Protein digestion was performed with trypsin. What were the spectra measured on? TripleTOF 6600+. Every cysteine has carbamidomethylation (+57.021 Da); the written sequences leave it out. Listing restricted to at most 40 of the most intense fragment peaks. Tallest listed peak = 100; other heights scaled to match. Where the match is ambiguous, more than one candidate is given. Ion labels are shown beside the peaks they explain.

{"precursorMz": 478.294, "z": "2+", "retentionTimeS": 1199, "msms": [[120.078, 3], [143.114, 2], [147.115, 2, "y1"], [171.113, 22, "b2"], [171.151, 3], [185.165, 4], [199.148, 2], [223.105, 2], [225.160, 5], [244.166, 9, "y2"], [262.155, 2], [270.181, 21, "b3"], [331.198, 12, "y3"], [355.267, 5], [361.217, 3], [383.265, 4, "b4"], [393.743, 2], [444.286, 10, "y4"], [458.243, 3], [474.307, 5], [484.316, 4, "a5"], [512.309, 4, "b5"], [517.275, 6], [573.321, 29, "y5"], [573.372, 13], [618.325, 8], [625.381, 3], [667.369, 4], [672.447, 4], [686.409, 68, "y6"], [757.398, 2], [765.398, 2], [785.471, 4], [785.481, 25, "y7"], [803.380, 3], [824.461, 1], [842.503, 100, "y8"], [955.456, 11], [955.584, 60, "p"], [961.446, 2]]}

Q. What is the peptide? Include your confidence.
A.
  IGVLEISPK, secure, 99%

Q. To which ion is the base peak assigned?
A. Identity of m/z 842.503: y8 - the last 8 residues (GVLEISPK), charge 1+.

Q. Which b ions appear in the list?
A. b2, b3, b4 and b5.

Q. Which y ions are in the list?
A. y1, y2, y3, y4, y5, y6, y7 and y8.

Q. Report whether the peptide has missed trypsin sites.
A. No.